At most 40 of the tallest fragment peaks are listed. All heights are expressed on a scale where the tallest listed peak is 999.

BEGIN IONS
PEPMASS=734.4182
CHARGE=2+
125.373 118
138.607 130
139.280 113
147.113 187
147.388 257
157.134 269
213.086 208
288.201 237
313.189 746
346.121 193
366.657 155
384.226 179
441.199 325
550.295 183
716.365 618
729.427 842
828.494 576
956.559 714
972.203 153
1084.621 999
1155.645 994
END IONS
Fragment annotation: 288.201 = y(2) +IR, 729.427 = y(6), 828.494 = y(7) +V, 956.559 = y(8) +Q, 1084.621 = y(9) +Q, 1155.645 = y(10) +A, 313.189 = b(3) +AIQ, 384.226 = b(4) +A, 157.134 = a(2)
Rank 1: AIQAQQVALQEIR (99%)
Modifications: none | Molecular formula: C63H110N20O20 | Error: +0.9 ppm | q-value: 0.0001 | Organism: Trichoplusia ni | Observed mass: 1466.822 Da | Residues whose order the peaks leave open: A1-Q3, A8-E11, I12-R13

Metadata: Species listed for the study: Spodoptera frugiperda and Trichoplusia ni. Sample details: strain: High Five; material: cells; extract: tryptic peptides, high pH reversed-phase prefractionated; method: MaxQuant Andromeda peak list, HCD FTMS. Digest: trypsin. The peak lists were processed by MaxQuant, which moves fragments of known charge to their 1+ m/z.